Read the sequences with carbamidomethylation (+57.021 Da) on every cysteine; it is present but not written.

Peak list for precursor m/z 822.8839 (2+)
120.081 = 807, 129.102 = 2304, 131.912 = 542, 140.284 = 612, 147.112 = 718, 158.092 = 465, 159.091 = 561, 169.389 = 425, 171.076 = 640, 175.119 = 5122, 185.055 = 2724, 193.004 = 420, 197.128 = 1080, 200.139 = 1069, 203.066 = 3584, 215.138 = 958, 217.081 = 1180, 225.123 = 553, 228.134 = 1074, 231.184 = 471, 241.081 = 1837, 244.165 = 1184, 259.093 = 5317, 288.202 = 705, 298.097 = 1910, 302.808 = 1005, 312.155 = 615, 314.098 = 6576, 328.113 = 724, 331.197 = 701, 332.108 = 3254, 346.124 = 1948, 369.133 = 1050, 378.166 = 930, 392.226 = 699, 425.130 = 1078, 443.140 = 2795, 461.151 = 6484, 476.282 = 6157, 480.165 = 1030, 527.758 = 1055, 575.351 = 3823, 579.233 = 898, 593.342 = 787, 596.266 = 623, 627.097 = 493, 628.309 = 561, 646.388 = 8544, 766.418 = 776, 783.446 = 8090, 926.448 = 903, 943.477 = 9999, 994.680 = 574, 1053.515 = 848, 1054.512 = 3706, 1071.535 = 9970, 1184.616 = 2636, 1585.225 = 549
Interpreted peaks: 175.119 [y1], 288.202 [y2], 476.282 [y4], 575.351 [y5], 646.388 [y6], 783.446 [y7], 392.226 [y7 2+], 943.477 [y8], 1071.535 [y9], 1184.616 [y10], 203.066 [b2], 332.108 [b3], 461.151 [b4], 158.092 [y1-NH3], 766.418 [y7-NH3], 926.448 [y8-NH3], 1053.515 [y9-H2O], 1054.512 [y9-NH3], 527.758 [y9-NH3 2+], 185.055 [b2-H2O], 314.098 [b3-H2O], 443.140 [b4-H2O], 197.128 [internal-TL-H2O], 215.138 [internal-TL], 217.081 [internal-SE], 241.081 [internal-EE-H2O], 259.093 [internal-EE], 298.097 [internal-CH], 328.113 [internal-SEE-H2O], 346.124 [internal-SEE], 369.133 [internal-CHA]
ID: DSEEIQCHAVSTLR
P(correct): 99%
Formula: C66H109N21O26S
Calculated mass: 1643.7573 Da
Intensity explained: 83%
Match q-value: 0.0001
Precursor neutral mass: 1643.753 Da
Order not shown by the fragments: D1-S2, S11-T12

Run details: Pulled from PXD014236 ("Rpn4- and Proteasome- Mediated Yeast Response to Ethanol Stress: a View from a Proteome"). In terms of species, the sample is from Saccharomyces cerevisiae. Sample details: medium: YPD. Peptides were generated by digestion with trypsin. Measurements were performed with Q Exactive HF as the instrument.